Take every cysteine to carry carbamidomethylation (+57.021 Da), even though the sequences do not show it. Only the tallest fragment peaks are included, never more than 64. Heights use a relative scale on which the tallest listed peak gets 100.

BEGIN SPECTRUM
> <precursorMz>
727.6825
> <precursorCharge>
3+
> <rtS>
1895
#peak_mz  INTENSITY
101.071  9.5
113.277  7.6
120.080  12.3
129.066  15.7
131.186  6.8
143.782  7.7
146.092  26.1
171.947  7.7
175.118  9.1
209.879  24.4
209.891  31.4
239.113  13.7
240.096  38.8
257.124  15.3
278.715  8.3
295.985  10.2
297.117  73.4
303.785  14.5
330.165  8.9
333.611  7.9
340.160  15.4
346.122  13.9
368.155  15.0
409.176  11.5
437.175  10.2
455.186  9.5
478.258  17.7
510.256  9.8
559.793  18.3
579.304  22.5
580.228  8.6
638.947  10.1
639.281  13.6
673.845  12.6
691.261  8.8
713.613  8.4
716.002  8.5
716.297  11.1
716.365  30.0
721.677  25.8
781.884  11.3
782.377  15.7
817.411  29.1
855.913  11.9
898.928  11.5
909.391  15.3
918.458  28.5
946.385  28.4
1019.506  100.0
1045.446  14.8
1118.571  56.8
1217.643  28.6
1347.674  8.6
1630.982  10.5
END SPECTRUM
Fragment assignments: 175.118 [y1] | 478.258 [y4] | 579.304 [y5] | 716.365 [y6] | 817.411 [y7] | 918.458 [y8] | 1019.506 [y9] | 510.256 [y9²⁺] | 1118.571 [y10] | 559.793 [y10²⁺] | 1217.643 [y11] | 673.845 [y12²⁺] | 781.884 [y14²⁺] | 898.928 [y16²⁺] | 257.124 [b2] | 239.113 [b2-H2O] | 240.096 [b2-NH3] | 297.117 [b3-NH3] | 368.155 [b4-NH3] | 455.186 [b5-NH3] | 716.297 [b7-H2O] | 946.385 [b9-H2O] | 1045.446 [b10-H2O] | 101.071 [a1] | 721.677 [precursor-H2O³⁺] | 129.066 [int(GA)] | 330.165 [int(TEV)] | 340.160 [int(TTH)] | 346.122 [int(DTE)] | 120.080 [imm F]
Plausible peptides:
* QQGASFDTEVVTTTHTTTTR (99%)
Elemental formula: C90H145N27O36
Calculated monoisotopic mass: 2180.0346 Da
Cleavages seen: 13 of 19
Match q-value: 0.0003
Observed mass: 2180.026 Da
Termini: one end was not made by the enzyme

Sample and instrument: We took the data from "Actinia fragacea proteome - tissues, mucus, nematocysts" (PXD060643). Organism of origin: Actinia fragacea. Sample details: extract: SDT buffer protein extract, trypsin digest. Digestion: trypsin. Fragment spectra were generated by HCD and measured on Q Exactive HF.